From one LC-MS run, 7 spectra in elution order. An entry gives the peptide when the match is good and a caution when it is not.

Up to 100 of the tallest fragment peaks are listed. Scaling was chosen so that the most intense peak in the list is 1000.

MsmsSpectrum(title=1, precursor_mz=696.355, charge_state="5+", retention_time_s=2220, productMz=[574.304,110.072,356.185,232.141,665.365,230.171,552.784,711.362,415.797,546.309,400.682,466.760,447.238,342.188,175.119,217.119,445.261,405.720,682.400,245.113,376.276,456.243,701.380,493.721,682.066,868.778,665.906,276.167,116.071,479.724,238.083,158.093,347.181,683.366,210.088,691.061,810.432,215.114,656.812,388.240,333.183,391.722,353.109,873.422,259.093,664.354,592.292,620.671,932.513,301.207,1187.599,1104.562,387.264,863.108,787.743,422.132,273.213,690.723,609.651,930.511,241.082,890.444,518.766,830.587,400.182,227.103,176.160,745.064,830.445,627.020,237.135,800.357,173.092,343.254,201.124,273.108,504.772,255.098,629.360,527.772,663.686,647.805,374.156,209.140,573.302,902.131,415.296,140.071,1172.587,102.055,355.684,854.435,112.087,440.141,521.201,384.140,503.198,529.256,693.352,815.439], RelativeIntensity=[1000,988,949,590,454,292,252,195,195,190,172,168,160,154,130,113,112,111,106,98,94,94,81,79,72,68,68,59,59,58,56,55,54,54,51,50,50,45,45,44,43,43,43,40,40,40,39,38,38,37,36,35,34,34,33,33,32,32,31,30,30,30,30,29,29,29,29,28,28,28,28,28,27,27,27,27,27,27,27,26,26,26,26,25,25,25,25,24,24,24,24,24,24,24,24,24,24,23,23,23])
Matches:
1) (+229.16)-ASGEHVTE(+14.02)EEIESLM(+15.99)K(+229.16)DGDK(+229.16)NNDGR (confidence 0.75)
2) (+229.16)-ASGEHVTEE(+14.02)EIESLM(+15.99)K(+229.16)DGDK(+229.16)NNDGR (confidence 0.10)
3) another sequence or form (confidence 0.15)
The peaks do not settle the modification site.
Fragment annotation (best match): Imm-E = 102.055 | Imm-H = 110.072 | Imm-R-NH3 = 112.087 | y1-NH3+ = 158.093 | y1+ = 175.119 | VT internal = 201.124 | HV-CO internal = 209.140 | y2-NH3+ = 215.114 | TE(+14.02)-CO internal = 217.119 | TE(+14.02)-H2O internal = 227.103 | tag ion = 230.171 | y2+ = 232.141 | HV internal = 237.135 | EE-H2O internal = 241.082 | TE(+14.02) internal = 245.113 | E(+14.02)E-H2O internal = 255.098 | EE internal = 259.093 | E(+14.02)E internal = 273.108 | a1+ = 273.213 | b1+ = 301.207 | b5-H2O++ = 347.181 | b5++ = 356.185 | TE(+14.02)E internal = 374.156 | b2+ = 388.240 | b6++ = 405.720 | b3+ = 445.261 | b7-H2O++ = 447.238 | b7++ = 456.243 | y6++ = 466.760 | TE(+14.02)EE internal = 503.198 | b8-H2O++ = 518.766 | b8++ = 527.772 | a4+ = 546.309 | y8++ = 552.784 | b4+ = 574.304 | b9++ = 592.292 | b10-H2O++ = 647.805 | b10++ = 656.812 | a5+ = 683.366 | b5-H2O+ = 693.352 | DK(+229.16)NN internal = 701.380 | b5+ = 711.362 | b6+ = 810.432 | y6+ = 932.513 | y8+ = 1104.562 | b17++ = 1187.599

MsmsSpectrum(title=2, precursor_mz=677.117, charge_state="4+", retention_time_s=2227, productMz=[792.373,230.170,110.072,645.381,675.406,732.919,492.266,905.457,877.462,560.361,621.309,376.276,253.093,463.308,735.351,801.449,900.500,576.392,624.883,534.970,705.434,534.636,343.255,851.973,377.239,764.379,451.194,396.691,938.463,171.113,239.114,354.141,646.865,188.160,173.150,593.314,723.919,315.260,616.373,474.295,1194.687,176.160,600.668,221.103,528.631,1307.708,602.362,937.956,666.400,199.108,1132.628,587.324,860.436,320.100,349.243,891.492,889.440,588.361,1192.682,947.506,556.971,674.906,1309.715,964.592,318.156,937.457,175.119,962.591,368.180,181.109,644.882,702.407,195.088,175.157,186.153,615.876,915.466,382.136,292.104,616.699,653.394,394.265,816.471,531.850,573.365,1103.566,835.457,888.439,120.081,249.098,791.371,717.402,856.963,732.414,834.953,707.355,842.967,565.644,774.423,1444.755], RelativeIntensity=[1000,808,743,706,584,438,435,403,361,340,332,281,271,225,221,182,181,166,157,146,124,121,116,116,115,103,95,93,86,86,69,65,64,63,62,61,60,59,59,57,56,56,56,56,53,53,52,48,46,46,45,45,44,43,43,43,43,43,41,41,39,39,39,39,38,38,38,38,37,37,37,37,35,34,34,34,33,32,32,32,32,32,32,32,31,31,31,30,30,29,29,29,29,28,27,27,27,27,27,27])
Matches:
1) (+229.16)-FDENGLPTHDTEGK(+229.16)ELSK(+229.16) isolated at M+1 (confidence 0.99)
Fragment annotation: Imm-H = 110.072 | Imm-F = 120.081 | GL internal = 171.113 | PT internal = 199.108 | TH-H2O internal = 221.103 | tag ion = 230.170 | TH internal = 239.114 | HD internal = 253.093 | a1+ = 349.243 | THD internal = 354.141 | y1+ = 376.276 | b1+ = 377.239 | PTHD internal = 451.194 | y2+ = 463.308 | b2+ = 492.266 | y5++ = 531.850 | y10+++ = 534.636 | y10+++ 13C = 534.970 | y6++ = 560.361 | y3+ = 576.392 | a3+ = 593.314 | y12+++ = 600.668 | y7-H2O++ = 615.876 | y7-NH3++ = 616.373 | b3+ = 621.309 | y7++ = 624.883 | TEGK(+229.16) internal = 645.381 | y8-H2O++ = 666.400 | y8++ = 675.406 | y4+ = 705.434 | a4+ = 707.355 | y9-H2O++ = 723.919 | y9++ = 732.919 | b4+ = 735.351 | a5+ = 764.379 | b5+ = 792.373 | y10++ = 801.449 | y11-H2O++ = 842.967 | y11++ = 851.973 | a6+ = 877.462 | b6-NH3+ = 888.439 | b6-NH3+ 13C = 889.440 | y12-H2O++ = 891.492 | y12++ = 900.500 | b6+ = 905.457 | b8+ = 1103.566

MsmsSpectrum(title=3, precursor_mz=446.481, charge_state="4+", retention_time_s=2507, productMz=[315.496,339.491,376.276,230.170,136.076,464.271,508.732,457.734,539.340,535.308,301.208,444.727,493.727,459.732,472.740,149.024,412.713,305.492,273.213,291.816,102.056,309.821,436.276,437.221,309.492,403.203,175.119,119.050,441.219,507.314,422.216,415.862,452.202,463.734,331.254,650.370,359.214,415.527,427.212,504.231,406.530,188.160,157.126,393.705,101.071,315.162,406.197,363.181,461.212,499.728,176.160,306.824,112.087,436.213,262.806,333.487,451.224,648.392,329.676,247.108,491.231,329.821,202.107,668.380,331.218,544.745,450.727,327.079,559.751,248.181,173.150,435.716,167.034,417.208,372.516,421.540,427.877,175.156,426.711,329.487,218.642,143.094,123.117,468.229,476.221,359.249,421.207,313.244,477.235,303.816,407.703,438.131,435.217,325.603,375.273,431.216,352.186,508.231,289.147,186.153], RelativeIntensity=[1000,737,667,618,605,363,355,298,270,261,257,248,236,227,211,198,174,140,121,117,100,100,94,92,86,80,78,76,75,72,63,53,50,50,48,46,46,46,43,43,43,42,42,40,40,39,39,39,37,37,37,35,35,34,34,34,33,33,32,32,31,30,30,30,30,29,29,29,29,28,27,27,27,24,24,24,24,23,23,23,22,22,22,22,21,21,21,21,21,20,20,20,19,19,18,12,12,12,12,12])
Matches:
1) (+229.16)-AYALQSDVEYK(+229.16), carrying a calcium ion in place of two protons (+37.947 Da) at an undetermined site (confidence 0.90)
Fragment annotation: Imm-Q = 101.071 | Imm-E = 102.056 | Imm-Y = 136.076 | tag ion = 230.170 | a1+ = 273.213 | b1+ = 301.208 | y1-NH3+ = 359.249 | y1+ = 376.276 | a2+ = 436.276 | y5-NH3++ = 452.202 | b2+ = 464.271 | y6++ = 504.231 | a3+ = 507.314 | b3+ = 535.308 | y2+ = 539.340 | y7-NH3++ = 559.751 | b4+ = 648.392 | y3-H2O+ = 650.370 | y3+ = 668.380

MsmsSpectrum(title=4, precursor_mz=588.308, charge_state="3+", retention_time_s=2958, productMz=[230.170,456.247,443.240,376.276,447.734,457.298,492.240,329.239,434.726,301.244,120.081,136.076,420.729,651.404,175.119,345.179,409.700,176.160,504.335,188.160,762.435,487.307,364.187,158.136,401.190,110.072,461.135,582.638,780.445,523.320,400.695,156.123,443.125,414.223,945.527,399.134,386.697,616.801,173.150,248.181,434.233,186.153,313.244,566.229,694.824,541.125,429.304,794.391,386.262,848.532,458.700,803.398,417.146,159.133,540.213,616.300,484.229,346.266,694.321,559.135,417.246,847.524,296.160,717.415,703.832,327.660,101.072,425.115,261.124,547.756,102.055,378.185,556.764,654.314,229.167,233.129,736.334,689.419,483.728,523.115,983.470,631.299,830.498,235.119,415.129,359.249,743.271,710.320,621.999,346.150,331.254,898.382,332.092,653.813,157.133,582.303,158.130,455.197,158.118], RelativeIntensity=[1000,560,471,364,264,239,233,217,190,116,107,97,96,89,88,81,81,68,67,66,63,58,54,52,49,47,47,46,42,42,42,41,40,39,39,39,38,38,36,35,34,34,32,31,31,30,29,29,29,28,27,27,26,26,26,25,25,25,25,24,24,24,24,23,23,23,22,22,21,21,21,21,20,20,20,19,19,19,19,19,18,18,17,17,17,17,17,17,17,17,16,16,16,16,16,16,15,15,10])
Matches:
1) (+229.16)-VQPYLDEFQK(+229.16) with a calcium ion in place of two protons (+37.947 Da) (unlocalised) (confidence 0.90)
Fragment annotation: Imm-Q = 101.072 | Imm-E = 102.055 | Imm-F = 120.081 | Imm-Y = 136.076 | tag ion = 230.170 | a1+ = 301.244 | b1+ = 329.239 | y1-NH3+ = 359.249 | y1+ = 376.276 | a2+ = 429.304 | b2+ = 457.298 | y5-NH3++ = 458.700 | y2-NH3+ = 487.307 | y2+ = 504.335 | p-H2O+++ = 582.303 | p-NH3+++ = 582.638 | y3+ = 651.404 | y8++ = 653.813 | y8++ 13C = 654.314 | a4+ = 689.419 | b4+ = 717.415 | y4-H2O+ = 762.435 | y4+ = 780.445 | b5+ = 830.498 | b6+ = 983.470

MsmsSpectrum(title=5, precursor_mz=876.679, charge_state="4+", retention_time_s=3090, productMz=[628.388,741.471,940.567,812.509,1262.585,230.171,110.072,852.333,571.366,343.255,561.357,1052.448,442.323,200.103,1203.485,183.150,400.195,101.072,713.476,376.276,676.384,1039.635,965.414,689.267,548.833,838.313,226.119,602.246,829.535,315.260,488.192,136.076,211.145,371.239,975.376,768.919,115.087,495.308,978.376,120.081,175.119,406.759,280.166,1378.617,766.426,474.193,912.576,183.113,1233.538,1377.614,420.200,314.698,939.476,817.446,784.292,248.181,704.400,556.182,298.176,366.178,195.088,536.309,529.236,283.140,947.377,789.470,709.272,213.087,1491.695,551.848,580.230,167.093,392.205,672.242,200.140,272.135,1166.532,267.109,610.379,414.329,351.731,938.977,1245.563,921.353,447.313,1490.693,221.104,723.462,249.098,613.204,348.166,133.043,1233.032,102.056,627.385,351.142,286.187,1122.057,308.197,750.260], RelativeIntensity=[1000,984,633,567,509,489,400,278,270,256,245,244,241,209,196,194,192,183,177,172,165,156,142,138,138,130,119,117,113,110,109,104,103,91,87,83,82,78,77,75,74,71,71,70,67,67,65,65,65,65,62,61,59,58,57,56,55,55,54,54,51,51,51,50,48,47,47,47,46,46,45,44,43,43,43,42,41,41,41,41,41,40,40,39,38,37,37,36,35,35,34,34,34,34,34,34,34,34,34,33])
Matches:
1) (+229.16)-LVEGLAQVPQGHC(+57.02)EEHLDPLSIYC(+57.02)EQD(-18.01)R (confidence 0.90)
Fragment annotation: Imm-Q = 101.072 | Imm-E = 102.056 | Imm-H = 110.072 | Imm-C(cam) = 133.043 | Imm-Y = 136.076 | GH-CO internal = 167.093 | y1+ = 175.119 | PL-CO internal = 183.150 | GH internal = 195.088 | AQ internal = 200.103 | PL internal = 211.145 | DP internal = 213.087 | PQ internal = 226.119 | tag ion = 230.171 | EH-H2O internal = 249.098 | EH internal = 267.109 | y2+ = 272.135 | PLS-H2O internal = 280.166 | PQG internal = 283.140 | PLS internal = 298.176 | a1+ = 315.260 | b1+ = 343.255 | HLD internal = 366.178 | y3+ = 400.195 | a2+ = 414.329 | PQGH internal = 420.200 | b2+ = 442.323 | y4+ = 529.236 | HC(+57.02)EE internal = 556.182 | b3+ = 571.366 | PQGHC(+57.02) internal = 580.230 | b4-H2O+ = 610.379 | b4+ = 628.388 | y5-NH3+ = 672.242 | y5+ = 689.267 | PQGHC(+57.02)E internal = 709.272 | a5+ = 713.476 | b5-H2O+ = 723.462 | b5+ = 741.471 | b6+ = 812.509 | y6+ = 852.333 | a7+ = 912.576 | b15++ = 938.977 | b15++ 13C = 939.476 | b7+ = 940.567 | y7+ = 965.414 | b8+ = 1039.635 | y8+ = 1052.448 | y20++ = 1233.032 | y20++ 13C = 1233.538 | y10-NH3+ = 1245.563 | y10+ = 1262.585 | y11+ = 1377.614 | y11+ 13C = 1378.617 | y12+ = 1490.693 | y12+ 13C = 1491.695

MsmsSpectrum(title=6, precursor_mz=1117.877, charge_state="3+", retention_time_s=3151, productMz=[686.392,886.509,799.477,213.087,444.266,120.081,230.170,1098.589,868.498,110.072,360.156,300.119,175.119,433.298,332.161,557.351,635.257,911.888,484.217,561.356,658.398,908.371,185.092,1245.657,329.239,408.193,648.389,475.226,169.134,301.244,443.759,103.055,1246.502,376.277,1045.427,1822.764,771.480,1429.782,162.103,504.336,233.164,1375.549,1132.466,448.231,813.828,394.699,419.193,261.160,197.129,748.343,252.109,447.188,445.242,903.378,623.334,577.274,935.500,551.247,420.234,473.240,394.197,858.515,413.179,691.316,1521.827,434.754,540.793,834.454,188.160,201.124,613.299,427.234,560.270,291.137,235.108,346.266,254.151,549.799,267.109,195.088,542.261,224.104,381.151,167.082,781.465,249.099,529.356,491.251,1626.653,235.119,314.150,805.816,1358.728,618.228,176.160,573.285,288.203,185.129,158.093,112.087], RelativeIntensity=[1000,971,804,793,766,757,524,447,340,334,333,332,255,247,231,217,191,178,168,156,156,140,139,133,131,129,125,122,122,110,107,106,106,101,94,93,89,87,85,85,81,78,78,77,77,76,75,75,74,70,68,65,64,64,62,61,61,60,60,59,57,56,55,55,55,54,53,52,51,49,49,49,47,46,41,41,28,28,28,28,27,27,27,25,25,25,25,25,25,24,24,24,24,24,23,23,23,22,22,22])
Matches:
1) (+229.16)-VDLEISPDFLAVPVGGHENSHC(+57.02)IC(+57.02)GNER isolated at M+1 (confidence 0.99)
Fragment annotation: Imm-H = 110.072 | Imm-R-NH3 = 112.087 | Imm-F = 120.081 | y1-NH3+ = 158.093 | SP-H2O internal = 167.082 | VP-CO internal = 169.134 | y1+ = 175.119 | SP internal = 185.092 | LA internal = 185.129 | GH internal = 195.088 | VP internal = 197.129 | IS internal = 201.124 | PD internal = 213.087 | tag ion = 230.170 | FL-CO internal = 233.164 | HE-H2O internal = 249.099 | GGH internal = 252.109 | PVG internal = 254.151 | FL internal = 261.160 | HE internal = 267.109 | SPD internal = 300.119 | a1+ = 301.244 | b1+ = 329.239 | PDF internal = 360.156 | HEN internal = 381.151 | b2+ = 444.266 | SPDF internal = 447.188 | PVGGH internal = 448.231 | PDFL internal = 473.240 | y4+ = 475.226 | a3+ = 529.356 | b3+ = 557.351 | PVGGHE internal = 577.274 | y5-NH3+ = 618.228 | y5+ = 635.257 | a4+ = 658.398 | b4+ = 686.392 | y6+ = 748.343 | a5+ = 771.480 | b5-H2O+ = 781.465 | b5+ = 799.477 | y14++ = 813.828 | a6+ = 858.515 | b6-H2O+ = 868.498 | b6+ = 886.509 | y16-NH3++ = 903.378 | y7+ = 908.371 | y16++ = 911.888 | y8+ = 1045.427 | b8+ = 1098.589 | y9+ = 1132.466 | b9+ = 1245.657 | y10+ = 1246.502 | y11+ = 1375.549 | b11+ = 1429.782 | y14+ = 1626.653 | y16+ = 1822.764

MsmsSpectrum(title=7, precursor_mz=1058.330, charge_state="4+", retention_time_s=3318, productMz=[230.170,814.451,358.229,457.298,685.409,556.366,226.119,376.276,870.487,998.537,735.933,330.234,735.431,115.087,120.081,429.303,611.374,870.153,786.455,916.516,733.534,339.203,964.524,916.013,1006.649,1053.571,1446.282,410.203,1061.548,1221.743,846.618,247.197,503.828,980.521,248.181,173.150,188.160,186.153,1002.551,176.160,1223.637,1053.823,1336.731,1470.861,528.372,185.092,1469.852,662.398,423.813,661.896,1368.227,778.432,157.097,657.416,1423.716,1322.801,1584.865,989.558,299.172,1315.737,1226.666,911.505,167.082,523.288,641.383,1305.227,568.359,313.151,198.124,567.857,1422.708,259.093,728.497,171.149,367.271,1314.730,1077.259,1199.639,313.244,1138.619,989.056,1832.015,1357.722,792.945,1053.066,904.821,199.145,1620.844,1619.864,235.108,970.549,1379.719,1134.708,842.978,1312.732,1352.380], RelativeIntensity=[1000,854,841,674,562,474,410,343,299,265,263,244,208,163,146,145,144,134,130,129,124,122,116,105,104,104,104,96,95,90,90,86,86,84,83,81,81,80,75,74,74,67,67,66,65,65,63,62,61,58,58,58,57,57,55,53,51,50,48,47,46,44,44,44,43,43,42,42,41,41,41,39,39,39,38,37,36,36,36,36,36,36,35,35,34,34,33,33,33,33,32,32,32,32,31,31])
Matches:
1) (+229.16)-QVVEEPSPQLPADK(+229.16)FSADFVDFTSQC(+57.02)LK(+229.16)K(+229.16) isolated at M+3 (confidence 0.99)
Fragment annotation: Imm-F = 120.081 | PS-CO internal = 157.097 | PS-H2O internal = 167.082 | VV-CO internal = 171.149 | PS internal = 185.092 | PQ-CO internal = 198.124 | VV internal = 199.145 | PQ internal = 226.119 | tag ion = 230.170 | FS internal = 235.108 | EE internal = 259.093 | SPQ internal = 313.151 | a1+ = 330.234 | PQL internal = 339.203 | b1+ = 358.229 | y2++ = 367.271 | y1+ = 376.276 | PSPQ internal = 410.203 | y3++ = 423.813 | a2+ = 429.303 | b2+ = 457.298 | y4++ = 503.828 | PSPQL internal = 523.288 | a3+ = 528.372 | b3+ = 556.366 | y5++ = 567.857 | y5++ 13C = 568.359 | y6++ = 611.374 | PADK(+229.16) internal = 641.383 | a4+ = 657.416 | y7++ = 661.896 | y7++ 13C = 662.398 | b4+ = 685.409 | y2+ = 733.534 | y8++ = 735.431 | y8++ 13C = 735.933 | a5+ = 786.455 | y9++ = 792.945 | b5+ = 814.451 | y3+ = 846.618 | y16+++ = 870.153 | y16+++ 13C = 870.487 | b6+ = 911.505 | y11++ = 916.013 | y11++ 13C = 916.516 | y19+++ = 964.524 | b7-H2O+ = 980.521 | b14++ = 989.056 | b14++ 13C = 989.558 | b7+ = 998.537 | y4+ = 1006.649 | p-H2O++++ = 1053.066 | y22+++ = 1077.259 | y5+ = 1134.708 | y24+++ = 1138.619 | y6+ = 1221.743 | b9+ = 1223.637 | b10+ = 1336.731 | b21++ = 1379.719 | y19++ = 1446.282 | y8+ = 1469.852 | y8+ 13C = 1470.861

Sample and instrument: This one is from Mus musculus. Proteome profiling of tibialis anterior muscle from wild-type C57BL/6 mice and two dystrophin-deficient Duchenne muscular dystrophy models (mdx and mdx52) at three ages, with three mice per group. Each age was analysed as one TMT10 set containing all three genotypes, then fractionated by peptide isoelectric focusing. Conditions of this sample: strain: C57BL/6 background; material: tibialis anterior muscle; health: mixed: healthy and Duchenne muscular dystrophy models; multiplexed genotypes: wild type, mdx, mdx52 (3 mice each); fraction: IEF fraction 45. Proteins were subjected to digestion with trypsin. Acquired on Q Exactive with HCD.